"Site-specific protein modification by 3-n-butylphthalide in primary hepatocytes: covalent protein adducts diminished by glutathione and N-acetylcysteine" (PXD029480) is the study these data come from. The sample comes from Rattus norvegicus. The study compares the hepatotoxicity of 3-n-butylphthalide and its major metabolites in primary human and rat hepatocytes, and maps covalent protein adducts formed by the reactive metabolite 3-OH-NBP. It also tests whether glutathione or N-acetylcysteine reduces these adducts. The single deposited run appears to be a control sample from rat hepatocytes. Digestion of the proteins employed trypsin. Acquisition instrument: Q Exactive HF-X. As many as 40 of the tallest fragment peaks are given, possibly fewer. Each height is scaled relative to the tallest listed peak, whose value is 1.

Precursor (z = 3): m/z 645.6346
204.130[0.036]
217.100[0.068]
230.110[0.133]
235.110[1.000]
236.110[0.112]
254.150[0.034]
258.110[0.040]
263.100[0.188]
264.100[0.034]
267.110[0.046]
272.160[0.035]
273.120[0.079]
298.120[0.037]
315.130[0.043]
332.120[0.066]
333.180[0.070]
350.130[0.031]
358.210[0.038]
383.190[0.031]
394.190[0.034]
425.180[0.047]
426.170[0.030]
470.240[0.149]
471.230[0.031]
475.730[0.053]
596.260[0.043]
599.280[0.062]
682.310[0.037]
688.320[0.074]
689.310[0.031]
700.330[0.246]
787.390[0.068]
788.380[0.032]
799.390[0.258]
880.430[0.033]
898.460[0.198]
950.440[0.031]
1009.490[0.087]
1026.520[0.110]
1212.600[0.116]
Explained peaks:
mz,ion
333.180,y3 +EGK
470.240,y4 +H
599.280,y5 +E
700.330,y6 +T
799.390,y7 +V
898.460,y8 +V
1026.520,y9 +Q
1212.600,y10 +W
263.100,b2 +DF
350.130,b3 +S
682.310,y6-H2O
1009.490,y9-NH3
332.120,b3-H2O
235.110,a2
267.110,int EH
273.120,int SGQ
Top hit: DFSTSGQWQVVTEHEGK - 99%
PTMs: none
Calculated monoisotopic mass: 1933.8806 Da
Mass error: +0.7 ppm
Bond coverage: 10 of 16
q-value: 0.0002
Protein: Flavin-containing monooxygenase 5 (Fmo5, Q8K4C0)
Specificity: one end was not made by the enzyme
Residues whose order the peaks leave open: D1-F2, T4-Q7, E15-K17